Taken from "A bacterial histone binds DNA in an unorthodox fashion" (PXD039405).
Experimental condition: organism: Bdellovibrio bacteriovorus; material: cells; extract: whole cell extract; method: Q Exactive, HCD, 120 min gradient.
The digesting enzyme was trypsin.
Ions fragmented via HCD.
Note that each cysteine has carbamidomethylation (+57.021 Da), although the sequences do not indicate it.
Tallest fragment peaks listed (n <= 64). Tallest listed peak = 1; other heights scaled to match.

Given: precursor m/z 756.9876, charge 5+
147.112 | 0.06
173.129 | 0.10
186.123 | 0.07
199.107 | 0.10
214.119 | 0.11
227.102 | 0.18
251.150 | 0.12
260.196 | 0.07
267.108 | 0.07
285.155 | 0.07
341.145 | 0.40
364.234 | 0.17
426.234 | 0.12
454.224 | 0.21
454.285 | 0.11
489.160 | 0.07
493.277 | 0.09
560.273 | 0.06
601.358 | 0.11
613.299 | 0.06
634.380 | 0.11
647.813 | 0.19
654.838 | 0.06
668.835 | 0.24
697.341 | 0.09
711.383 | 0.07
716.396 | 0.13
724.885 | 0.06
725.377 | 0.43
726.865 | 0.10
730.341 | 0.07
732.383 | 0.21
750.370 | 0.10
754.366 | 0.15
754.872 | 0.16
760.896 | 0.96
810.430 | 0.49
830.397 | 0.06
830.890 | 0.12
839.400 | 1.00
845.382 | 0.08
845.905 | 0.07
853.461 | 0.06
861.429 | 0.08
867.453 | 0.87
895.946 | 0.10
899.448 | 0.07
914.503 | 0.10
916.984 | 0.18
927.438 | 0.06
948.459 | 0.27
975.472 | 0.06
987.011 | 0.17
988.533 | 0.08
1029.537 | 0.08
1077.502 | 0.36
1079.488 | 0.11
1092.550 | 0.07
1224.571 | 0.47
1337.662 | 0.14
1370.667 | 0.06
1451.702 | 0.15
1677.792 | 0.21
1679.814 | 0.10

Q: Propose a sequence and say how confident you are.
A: LLHEQEGERPFIAVNVASIPENLFESEMFGHIK (99%)

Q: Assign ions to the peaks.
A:
y(1) 147.112
int(VN-CO) 186.123
int(PE-CO) 199.107
int(VN) 214.119
int(PE) 227.102
int(LH) 251.150
y(2) 260.196
int(HE) 267.108
int(AVN) 285.155
int(PEN) 341.145
b(3) 364.234
b(4) 493.277
b(11)++ 668.835
b(12)++ 725.377
int(PENLFE) 730.341
y(6) 732.383
b(6) 750.370
b(13)++ 760.896
b(14)++ 810.430
y(14)-H2O++ 830.397
y(14)-NH3++ 830.890
y(14)++ 839.400
y(7) 861.429
b(15)++ 867.453
y(15)++ 895.946
b(16)++ 916.984
y(8) 948.459
b(18)-H2O++ 987.011
y(9) 1077.502
b(9) 1092.550
y(10) 1224.571
y(11) 1337.662
y(12) 1451.702
y(14) 1677.792

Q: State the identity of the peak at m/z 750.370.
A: m/z 750.370 is identified as b(6), representing the first 6 residues (LLHEQE), charge 1+.

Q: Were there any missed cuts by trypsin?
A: No site was missed.

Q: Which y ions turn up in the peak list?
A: y1, y2, y6, y7, y8, y9, y10, y11, y12, y14 and y15.

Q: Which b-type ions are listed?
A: b3, b4, b6, b9, b11, b12, b13, b14, b15 and b16.